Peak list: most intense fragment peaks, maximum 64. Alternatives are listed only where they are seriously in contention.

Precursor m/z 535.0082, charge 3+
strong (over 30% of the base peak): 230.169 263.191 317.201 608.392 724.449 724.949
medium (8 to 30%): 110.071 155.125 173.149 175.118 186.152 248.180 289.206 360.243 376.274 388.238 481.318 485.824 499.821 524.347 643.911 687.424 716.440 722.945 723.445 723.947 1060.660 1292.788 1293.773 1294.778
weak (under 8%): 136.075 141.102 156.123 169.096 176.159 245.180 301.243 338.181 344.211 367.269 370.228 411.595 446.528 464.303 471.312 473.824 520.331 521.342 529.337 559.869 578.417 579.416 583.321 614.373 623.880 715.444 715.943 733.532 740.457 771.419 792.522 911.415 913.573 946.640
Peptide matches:
- [TMT6plex]-SAPATGGVK[TMT6plex]K[TMT6plex] [0.99]
PTMs: a TMT 6/10/11-plex tag on the N-terminus, a TMT 6/10/11-plex tag on K9 and a TMT 6/10/11-plex tag on K10; Elemental formula: C63[13C]12H130N15[15N]3O19; Theoretical neutral mass: 1602.0073 Da; Precursor error: -2.8 ppm; Measured neutral mass: 1602.003 Da
Labelled peaks:
- 376.27: y1
- 733.53: y2
- 367.27: y2++
- 946.64: y5
- 473.82: y5++
- 524.35: y6++
- 559.87: y7++
- 608.39: y8++
- 643.91: y9++
- 317.20: b1
- 388.24: b2
- 771.42: b7
- 614.37: b9++
- 370.23: b2-H2O
- 289.21: a1
- 360.24: a2
- 529.34: prec-NH3+++
- 230.17: intact tag

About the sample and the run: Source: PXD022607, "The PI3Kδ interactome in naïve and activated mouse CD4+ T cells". Sample: Mus musculus. Recorded for this sample: material: CD4+ T cell blasts; extract: streptavidin affinity purification; mixed: p110δ-AviTag vs control pull-down, unstimulated vs TCR-stimulated. The proteins had been digested by trypsin. The fragmentation method was HCD, and the measurements were made on Q Exactive Plus.